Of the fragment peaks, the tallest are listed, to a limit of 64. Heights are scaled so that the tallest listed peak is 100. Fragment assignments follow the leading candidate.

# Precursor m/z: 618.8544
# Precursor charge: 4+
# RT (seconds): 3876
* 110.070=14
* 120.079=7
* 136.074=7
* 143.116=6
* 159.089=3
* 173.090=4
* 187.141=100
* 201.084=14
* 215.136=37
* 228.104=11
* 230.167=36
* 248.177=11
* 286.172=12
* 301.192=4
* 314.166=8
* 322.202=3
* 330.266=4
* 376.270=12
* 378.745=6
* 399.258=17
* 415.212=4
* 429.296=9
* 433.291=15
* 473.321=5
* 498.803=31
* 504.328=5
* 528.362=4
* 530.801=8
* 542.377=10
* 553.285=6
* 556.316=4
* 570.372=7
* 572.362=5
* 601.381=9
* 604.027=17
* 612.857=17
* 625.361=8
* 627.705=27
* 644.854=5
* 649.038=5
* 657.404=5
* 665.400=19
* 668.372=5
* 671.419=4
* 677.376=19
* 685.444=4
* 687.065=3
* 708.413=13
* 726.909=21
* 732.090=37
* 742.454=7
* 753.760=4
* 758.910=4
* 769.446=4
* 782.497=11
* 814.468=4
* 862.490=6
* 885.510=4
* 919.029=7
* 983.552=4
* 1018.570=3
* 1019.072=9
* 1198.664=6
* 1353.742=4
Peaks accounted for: {"y1 +K(+229.16)": 376.27, "y2 +G": 433.29, "y7^2+": 530.80, "y9^2+ +LD": 644.85, "y11^2+ +VE": 758.91, "y12^3+ +K(+229.16)": 625.36, "y13^3+ +A": 649.04, "b2 +TL": 215.14, "b3 +A": 286.17, "b4 +E": 415.21, "y3-NH3": 572.36, "y4-NH3": 685.44, "y5-NH3": 782.50, "y7-CH4SO^2+": 498.80, "y9-CH4SO^2+": 612.86, "y10-CH4SO": 1353.74, "y11-CH4SO^2+": 726.91, "a2": 187.14, "int. LAE": 314.17, "int. AK(+229.16)V": 528.36, "int. IAK(+229.16)": 542.38, "int. AK(+229.16)VE": 657.40, "int. EIAK(+229.16)": 671.42, "cleaved tag": 230.17}
Interpretation: TLAEIAK(+229.16)VELDNM(+15.99)PLRGK(+229.16)
Assignment confidence: 98%
Chemical formula: C103[13C]8H192N26[15N]2O32S | Calculated mass: 2471.4187 Da | Bonds covered: 10 of 17 | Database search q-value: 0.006 | Source protein: Non-POU domain-containing octamer-binding protein (Nono, Q99K48) | Species: Mus musculus | Precursor neutral mass: 2471.388 Da

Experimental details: The sample under study is from Mus musculus. Sample details: run type: fraction series; material: striatum; mixed conditions: vehicle + L-dopa and sitagliptin + L-dopa; fraction: fraction 03. enzyme=trypsin. Fragment spectra were generated by HCD and measured on Orbitrap Exploris 240.